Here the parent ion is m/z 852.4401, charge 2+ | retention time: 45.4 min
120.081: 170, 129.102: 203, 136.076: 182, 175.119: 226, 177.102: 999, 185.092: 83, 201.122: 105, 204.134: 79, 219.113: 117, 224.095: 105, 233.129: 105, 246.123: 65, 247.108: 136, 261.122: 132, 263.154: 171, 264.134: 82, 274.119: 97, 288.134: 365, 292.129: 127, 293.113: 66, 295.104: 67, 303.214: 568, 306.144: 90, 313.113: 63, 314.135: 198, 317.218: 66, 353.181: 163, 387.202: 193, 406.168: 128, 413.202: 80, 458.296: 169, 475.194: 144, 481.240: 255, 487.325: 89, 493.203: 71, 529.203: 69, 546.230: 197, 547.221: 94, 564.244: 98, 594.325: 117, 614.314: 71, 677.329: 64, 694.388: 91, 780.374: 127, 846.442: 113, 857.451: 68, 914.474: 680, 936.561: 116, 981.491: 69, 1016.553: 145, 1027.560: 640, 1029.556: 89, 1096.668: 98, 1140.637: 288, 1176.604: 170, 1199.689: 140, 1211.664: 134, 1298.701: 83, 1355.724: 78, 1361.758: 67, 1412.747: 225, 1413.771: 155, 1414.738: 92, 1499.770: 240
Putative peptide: [+57.0215]-FSGGSAIIGYYLDKR
P(correct): 0.85
Mods: carbamidomethylation on the N-terminus
Monoisotopic mass: 1702.8679 Da
Precursor mass error: -1.3 ppm
Explained intensity: 54%
Bonds covered: 12 of 14
Protein: Myomesin 2 (Myom2, Q14BI5)
Position in protein: 736-750
Species: Mus musculus
Precursor neutral mass: 1702.866 Da
Order taken from the database: Y11-D13
Fragment matches:
120.081: 170 = immonium F, 129.102: 203 = ?, 136.076: 182 = immonium Y, 175.119: 226 = y1, 177.102: 999 = a1, 185.092: 83 = ?, 201.122: 105 = ?, 204.134: 79 = ?, 219.113: 117 = ?, 224.095: 105 = ?, 233.129: 105 = ?, 246.123: 65 = ?, 247.108: 136 = ?, 261.122: 132 = ?, 263.154: 171 = ?, 264.134: 82 = a2, 274.119: 97 = b2-H2O, 288.134: 365 = ?, 292.129: 127 = b2, 293.113: 66 = ?, 295.104: 67 = ?, 303.214: 568 = y2, 306.144: 90 = ?, 313.113: 63 = ?, 314.135: 198 = ?, 317.218: 66 = ?, 353.181: 163 = ?, 387.202: 193 = ?, 406.168: 128 = b4, 413.202: 80 = ?, 458.296: 169 = ?, 475.194: 144 = b5-H2O, 481.240: 255 = ?, 487.325: 89 = ?, 493.203: 71 = b5, 529.203: 69 = ?, 546.230: 197 = b6-H2O, 547.221: 94 = ?, 564.244: 98 = b6, 594.325: 117 = ?, 614.314: 71 = ?, 677.329: 64 = b7, 694.388: 91 = y5, 780.374: 127 = ?, 846.442: 113 = ?, 857.451: 68 = y6, 914.474: 680 = y7, 936.561: 116 = ?, 981.491: 69 = ?, 1016.553: 145 = ?, 1027.560: 640 = y8, 1029.556: 89 = ?, 1096.668: 98 = ?, 1140.637: 288 = y9, 1176.604: 170 = ?, 1199.689: 140 = ?, 1211.664: 134 = y10, 1298.701: 83 = y11, 1355.724: 78 = y12, 1361.758: 67 = ?, 1412.747: 225 = y13, 1413.771: 155 = ?, 1414.738: 92 = ?, 1499.770: 240 = y14

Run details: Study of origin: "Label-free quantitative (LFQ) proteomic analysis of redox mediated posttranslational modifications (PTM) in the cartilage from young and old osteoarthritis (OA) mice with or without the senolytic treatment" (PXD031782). Sample from Mus musculus. Sample details: strain: C57BL/6; material: knee joint cartilage; health: osteoarthritis (anterior cruciate ligament transection). The peptides result from digestion with trypsin. Measured on Q Exactive HF.